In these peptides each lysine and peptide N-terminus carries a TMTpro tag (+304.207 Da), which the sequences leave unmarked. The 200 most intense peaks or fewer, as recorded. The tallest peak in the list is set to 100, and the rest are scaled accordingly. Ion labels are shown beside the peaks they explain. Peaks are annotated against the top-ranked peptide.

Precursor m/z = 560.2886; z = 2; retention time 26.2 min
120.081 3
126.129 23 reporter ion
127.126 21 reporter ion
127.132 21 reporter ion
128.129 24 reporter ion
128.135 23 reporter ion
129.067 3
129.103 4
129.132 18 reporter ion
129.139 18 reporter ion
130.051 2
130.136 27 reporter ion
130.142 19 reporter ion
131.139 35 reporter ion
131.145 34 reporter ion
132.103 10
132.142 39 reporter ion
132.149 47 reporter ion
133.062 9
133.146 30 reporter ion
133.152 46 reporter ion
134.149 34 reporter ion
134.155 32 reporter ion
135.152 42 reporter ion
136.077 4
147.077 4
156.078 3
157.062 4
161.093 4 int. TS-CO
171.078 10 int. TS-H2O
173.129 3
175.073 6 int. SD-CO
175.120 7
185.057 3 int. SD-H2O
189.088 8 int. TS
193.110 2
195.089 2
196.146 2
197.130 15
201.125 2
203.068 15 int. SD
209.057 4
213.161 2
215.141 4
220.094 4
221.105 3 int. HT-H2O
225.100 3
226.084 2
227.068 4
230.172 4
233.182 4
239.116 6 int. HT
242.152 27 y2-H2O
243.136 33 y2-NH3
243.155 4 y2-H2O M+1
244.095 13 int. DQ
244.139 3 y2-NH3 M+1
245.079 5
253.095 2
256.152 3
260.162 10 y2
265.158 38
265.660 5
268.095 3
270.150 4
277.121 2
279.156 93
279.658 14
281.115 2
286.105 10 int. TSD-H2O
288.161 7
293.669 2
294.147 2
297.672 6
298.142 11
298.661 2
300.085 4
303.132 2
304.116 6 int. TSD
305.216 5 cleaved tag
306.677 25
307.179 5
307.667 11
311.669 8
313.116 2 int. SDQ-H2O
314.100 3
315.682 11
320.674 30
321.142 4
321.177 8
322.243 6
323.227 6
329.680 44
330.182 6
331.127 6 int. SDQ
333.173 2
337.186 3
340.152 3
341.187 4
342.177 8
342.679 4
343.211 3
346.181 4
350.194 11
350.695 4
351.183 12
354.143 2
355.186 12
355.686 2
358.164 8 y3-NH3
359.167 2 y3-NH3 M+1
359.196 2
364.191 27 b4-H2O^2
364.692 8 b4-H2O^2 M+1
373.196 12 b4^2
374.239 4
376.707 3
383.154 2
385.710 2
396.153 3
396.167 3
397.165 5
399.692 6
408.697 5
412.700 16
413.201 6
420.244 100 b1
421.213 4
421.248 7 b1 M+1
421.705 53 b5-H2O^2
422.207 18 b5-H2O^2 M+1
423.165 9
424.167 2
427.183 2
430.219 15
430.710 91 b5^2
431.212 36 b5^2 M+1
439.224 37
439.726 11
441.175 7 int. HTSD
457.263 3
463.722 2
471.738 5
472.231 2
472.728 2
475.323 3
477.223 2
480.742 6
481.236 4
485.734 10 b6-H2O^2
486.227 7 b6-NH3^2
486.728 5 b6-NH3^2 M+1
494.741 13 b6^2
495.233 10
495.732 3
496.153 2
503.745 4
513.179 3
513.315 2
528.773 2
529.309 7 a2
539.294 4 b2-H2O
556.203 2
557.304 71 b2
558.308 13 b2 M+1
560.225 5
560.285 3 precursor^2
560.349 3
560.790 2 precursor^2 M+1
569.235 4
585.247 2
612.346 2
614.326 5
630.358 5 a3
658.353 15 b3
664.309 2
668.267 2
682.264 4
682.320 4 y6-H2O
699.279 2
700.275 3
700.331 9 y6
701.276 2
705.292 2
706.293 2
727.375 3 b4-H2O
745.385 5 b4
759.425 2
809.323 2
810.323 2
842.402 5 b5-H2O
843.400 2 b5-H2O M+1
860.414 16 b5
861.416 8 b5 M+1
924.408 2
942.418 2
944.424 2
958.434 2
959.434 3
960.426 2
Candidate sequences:
1. DHTSDQL, 70%

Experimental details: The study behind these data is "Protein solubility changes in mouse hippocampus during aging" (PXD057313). The biological source of the sample is Mus musculus. Sample conditions: run type: fraction series; material: hippocampus; fraction: 7. Cleaved with trypsin. Spectra from Orbitrap Exploris 480, fragmentation method HCD.